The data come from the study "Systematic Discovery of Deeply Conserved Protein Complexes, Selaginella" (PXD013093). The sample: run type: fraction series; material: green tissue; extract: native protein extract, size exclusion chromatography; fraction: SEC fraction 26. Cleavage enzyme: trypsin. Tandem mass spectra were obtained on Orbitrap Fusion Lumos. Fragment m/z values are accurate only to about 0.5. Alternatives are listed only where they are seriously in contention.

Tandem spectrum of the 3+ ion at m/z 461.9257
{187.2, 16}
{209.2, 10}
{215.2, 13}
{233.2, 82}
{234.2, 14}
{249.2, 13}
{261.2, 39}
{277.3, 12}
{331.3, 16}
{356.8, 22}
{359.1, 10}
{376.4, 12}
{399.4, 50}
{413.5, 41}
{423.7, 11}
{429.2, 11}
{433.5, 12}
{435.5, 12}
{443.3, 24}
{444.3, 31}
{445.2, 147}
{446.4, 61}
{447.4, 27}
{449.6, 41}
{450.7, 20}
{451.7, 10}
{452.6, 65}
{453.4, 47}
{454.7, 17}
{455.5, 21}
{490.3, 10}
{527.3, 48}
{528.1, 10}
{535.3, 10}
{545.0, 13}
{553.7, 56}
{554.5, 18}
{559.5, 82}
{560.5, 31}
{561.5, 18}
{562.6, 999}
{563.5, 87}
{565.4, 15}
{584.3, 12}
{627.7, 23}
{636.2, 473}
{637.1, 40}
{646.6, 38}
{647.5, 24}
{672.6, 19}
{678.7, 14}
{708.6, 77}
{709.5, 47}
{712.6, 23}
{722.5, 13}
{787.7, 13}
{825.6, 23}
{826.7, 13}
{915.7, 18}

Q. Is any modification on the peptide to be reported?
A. The answer is no.

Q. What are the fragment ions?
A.
mz,ion
233.2,a2
261.2,b2
356.8,b6 2+
413.5,b7 2+
559.5,y5
560.5,y5 isotope
562.6,y10 2+
636.2,y11 2+
712.6,b6
825.6,b7
826.7,b7 isotope

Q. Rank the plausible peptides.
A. LFAHQDLLDLAK (near certain, 99%)

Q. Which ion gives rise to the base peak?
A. m/z 562.6, ion y10 2+, the last 10 residues (AHQDLLDLAK), charge 2+.